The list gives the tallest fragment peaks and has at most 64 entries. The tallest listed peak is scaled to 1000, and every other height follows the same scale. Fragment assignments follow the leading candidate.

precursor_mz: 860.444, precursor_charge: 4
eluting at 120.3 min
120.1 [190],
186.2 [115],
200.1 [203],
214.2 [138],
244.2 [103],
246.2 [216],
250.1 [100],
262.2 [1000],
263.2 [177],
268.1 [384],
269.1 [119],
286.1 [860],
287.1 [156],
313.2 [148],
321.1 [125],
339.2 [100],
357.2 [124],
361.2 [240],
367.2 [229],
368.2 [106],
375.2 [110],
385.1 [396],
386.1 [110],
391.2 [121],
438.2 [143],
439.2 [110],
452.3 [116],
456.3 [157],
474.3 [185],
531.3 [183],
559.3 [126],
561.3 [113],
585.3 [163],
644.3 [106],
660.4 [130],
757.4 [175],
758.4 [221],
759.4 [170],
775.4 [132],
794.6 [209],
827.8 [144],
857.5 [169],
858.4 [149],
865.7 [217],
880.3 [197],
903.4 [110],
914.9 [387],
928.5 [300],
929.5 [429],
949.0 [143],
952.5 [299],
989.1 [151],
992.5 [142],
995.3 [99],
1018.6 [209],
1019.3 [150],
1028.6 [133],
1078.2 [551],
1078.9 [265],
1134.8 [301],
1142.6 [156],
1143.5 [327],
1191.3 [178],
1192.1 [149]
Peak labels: 262.2 y2, 561.3 y5, 660.4 y6, 775.4 y7, 903.4 y8, 452.3 y8(2+), 1018.6 y9, 880.3 y16(2+), 992.5 y18(2+), 1078.2 y20(2+), 1134.8 y21(2+), 1191.3 y22(2+), 865.7 y24(3+), 914.9 y25(3+), 952.5 y26(3+), 585.3 b5, 244.2 y2-18, 758.4 y7-17, 120.1 Imm-F
Match: [Carbamyl]-ENVAQLFNVLLGDSHGLNIETLDKDVALDSR (low)

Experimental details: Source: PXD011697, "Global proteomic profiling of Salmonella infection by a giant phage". The sample material stems from Salmonella phage SPN3US. Experimental condition: material: cells; medium: M9CA medium with glucose. The proteins underwent trypsin digestion. Acquisition was done on Orbitrap Fusion Lumos. Fragments were measured at unit resolution, so match them within 0.5 m/z.